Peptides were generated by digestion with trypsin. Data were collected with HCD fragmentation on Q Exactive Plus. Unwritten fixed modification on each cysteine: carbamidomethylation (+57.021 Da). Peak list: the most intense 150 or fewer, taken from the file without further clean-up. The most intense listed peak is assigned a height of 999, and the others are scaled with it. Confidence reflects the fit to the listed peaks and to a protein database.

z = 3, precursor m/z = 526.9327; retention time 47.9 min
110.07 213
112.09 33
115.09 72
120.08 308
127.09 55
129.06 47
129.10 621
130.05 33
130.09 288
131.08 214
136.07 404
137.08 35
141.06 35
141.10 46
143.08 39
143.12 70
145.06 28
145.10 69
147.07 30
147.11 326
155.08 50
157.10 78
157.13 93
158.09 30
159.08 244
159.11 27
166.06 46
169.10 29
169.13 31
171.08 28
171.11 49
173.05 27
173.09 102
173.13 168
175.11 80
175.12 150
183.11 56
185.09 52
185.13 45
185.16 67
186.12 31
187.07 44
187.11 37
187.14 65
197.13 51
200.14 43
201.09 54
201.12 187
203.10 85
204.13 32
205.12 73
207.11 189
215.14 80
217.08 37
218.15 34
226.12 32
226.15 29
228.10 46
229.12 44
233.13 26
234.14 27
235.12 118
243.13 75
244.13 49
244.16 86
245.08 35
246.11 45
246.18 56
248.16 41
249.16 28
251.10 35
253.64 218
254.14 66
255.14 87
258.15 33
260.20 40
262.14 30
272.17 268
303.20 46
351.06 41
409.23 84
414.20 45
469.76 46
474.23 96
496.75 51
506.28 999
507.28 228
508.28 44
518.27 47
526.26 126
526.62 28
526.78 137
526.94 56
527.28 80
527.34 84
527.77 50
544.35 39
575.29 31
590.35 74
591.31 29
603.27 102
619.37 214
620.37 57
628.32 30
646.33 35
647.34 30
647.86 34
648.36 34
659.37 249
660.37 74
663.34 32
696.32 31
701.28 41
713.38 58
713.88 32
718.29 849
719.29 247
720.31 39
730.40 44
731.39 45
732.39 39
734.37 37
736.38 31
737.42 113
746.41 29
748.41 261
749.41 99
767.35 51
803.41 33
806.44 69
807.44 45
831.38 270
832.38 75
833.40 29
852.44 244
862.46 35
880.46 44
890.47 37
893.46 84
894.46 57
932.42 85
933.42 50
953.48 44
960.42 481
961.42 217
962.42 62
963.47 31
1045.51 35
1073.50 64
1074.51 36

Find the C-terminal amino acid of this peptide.
Arginine [R].

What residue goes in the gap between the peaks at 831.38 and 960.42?
A residue mass of 129.04, that of glutamate (E), matches the observed gap of 129.04.

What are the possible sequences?
RTSEEDIELPHPR, 0.99

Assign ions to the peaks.
175.12 (y1); 272.17 (y2); 409.23 (y3); 205.12 (y3²⁺); 506.28 (y4); 253.64 (y4²⁺); 619.37 (y5); 748.41 (y6); 474.23 (b4); 603.27 (b5); 718.29 (b6); 831.38 (b7); 960.42 (b8); 1073.50 (b9); 158.09 (y1-NH3); 255.14 (y2-NH3); 730.40 (y6-H2O); 932.42 (a8); 1045.51 (a9); 110.07 (immonium H); 112.09 (immonium R-NH3); 254.14 (y4²⁺ isotope); 507.28 (y4 isotope); 508.28 (y4 2nd isotope); 620.37 (y5 isotope); 719.29 (b6 isotope); 749.41 (y6 isotope); 832.38 (b7 isotope); 933.42 (a8 isotope); 961.42 (b8 isotope); 962.42 (b8 2nd isotope); 1074.51 (b9 isotope)

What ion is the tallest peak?
m/z: 506.28 | Ion: y4 | Description: the last 4 residues (PHPR), charge 1+

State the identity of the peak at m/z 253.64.
The identity of the m/z 253.64 peak is y4²⁺: the last 4 residues (PHPR), charge 2+.

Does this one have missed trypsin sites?
Yes: after R1 (1 in all).

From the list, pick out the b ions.
b4, b5, b6, b7, b8 and b9.